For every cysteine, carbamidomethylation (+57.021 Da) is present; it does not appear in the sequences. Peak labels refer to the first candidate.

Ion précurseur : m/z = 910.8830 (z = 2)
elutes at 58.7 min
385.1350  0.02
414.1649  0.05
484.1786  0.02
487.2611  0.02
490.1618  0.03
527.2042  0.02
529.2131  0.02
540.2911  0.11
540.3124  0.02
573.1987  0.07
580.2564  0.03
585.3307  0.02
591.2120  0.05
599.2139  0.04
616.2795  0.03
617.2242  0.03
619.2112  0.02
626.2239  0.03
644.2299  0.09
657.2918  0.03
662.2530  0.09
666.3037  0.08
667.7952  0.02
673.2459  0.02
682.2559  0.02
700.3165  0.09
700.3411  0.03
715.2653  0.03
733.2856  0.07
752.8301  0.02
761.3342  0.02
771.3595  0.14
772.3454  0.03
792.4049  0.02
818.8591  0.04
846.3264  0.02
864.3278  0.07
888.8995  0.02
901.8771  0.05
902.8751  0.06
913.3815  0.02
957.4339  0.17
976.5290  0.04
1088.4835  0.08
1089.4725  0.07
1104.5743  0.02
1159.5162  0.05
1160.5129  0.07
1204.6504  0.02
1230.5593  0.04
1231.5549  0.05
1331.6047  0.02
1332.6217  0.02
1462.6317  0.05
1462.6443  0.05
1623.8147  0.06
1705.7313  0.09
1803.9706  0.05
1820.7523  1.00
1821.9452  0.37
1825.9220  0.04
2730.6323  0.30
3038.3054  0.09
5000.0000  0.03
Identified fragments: 540.29 (y4), 700.32 (y5), 771.36 (y6), 957.43 (y7), 1088.48 (y8), 1159.52 (y9), 580.26 (y9^2+), 1230.56 (y10), 1331.60 (y11), 666.30 (y11^2+), 1462.64 (y12), 1705.73 (y15), 490.16 (b5), 591.21 (b6), 662.25 (b7), 733.29 (b8), 864.33 (b9), 657.29 (y11-H2O^2+), 573.20 (b6-H2O), 644.23 (b7-H2O), 715.27 (b8-H2O), 846.33 (b9-H2O), 901.88 (p-H2O^2+), 1820.75 (p), 1231.55 (y10 M+1)
Call: DADGMTAAMWACHLDR
Estimated confidence: 99%
Mods: only the fixed ones | Formula: C74H113N23O25S3 | Explained intensity: 58% | Measured neutral mass: 1819.751 Da | Stretches of unproven order: A2-G4, H13-R16

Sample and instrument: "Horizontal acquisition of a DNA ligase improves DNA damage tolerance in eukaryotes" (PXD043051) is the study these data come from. The sample was prepared from Adineta vaga. Sample conditions: material: whole animal soluble protein extract. The enzyme used for digestion was trypsin. The peptides were measured on timsTOF Pro.